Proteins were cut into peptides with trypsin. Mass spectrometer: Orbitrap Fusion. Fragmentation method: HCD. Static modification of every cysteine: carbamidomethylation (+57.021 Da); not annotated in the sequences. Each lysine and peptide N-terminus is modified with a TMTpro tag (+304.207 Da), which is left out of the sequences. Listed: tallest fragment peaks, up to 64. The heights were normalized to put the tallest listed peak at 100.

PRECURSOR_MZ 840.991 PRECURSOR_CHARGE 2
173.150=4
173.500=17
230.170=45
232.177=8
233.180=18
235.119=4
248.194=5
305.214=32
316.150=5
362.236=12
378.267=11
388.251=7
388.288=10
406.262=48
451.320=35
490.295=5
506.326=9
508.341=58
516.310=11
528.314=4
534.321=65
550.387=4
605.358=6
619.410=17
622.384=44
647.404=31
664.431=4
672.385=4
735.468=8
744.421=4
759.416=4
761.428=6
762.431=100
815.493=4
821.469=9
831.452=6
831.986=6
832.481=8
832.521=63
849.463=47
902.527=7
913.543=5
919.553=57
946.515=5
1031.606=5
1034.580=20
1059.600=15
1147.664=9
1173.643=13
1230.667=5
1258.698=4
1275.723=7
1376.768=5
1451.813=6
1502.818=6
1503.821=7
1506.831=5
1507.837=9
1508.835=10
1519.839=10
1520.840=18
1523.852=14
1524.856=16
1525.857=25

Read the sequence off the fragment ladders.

A neutral mass of 1679.967 Da follows from the precursor at m/z 840.991 with charge 2+.

y series (read from the C-terminus; start 19.018, water plus a proton):
y1 451.320: +432.302 = K(+304.21)
y2 508.341: +57.021 = G
y3 622.384: +114.043 = N
y4 735.468: +113.084 = L/I
y5 832.521: +97.053 = P
y6 919.553: +87.032 = S
y7 1034.580: +115.027 = D
y8 1147.664: +113.084 = L/I
y9 1275.723: +128.059 = Q
From: last y ion; to: whole peptide (MH+); difference: 405.25 = T with the terminal +304.21

From a start of one proton (1.007), the b ions read from the N-terminal end:
b1 406.262: +405.255 = T with the terminal +304.21
b2 534.321: +128.059 = Q
b3 647.404: +113.083 = L/I
b4 762.431: +115.027 = D
b5 849.463: +87.032 = S
b6 946.515: +97.052 = P
b7 1059.600: +113.085 = L/I
b8 1173.643: +114.043 = N
b9 1230.667: +57.024 = G
MH+ less water exceeds the last b ion by 432.30, corresponding to K(+304.21)

Peptide: TQIDSPLNGK | calculated mass: 1679.970 Da. The mass differences alone cannot distinguish L from I.

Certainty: confident
Explained peaks:
tag ion 305.214
internal-IDS 316.150
a1 378.267
b1 406.262
y1 451.320
a2 506.326
y2 508.341
b2-H2O 516.310
b2 534.321
y3-NH3 605.358
a3 619.410
y3 622.384
b3 647.404
y4 735.468
b4-H2O 744.421
b4 762.431
y5-NH3 815.493
a5 821.469
b5-H2O 831.452
prec-H2O++ 831.986
prec-NH3++ 832.481
y5 832.521
b5 849.463
y6-NH3 902.527
y6 919.553
b6 946.515
a7 1031.606
y7 1034.580
b7 1059.600
y8 1147.664
b8 1173.643
b9 1230.667
y9-NH3 1258.698
y9 1275.723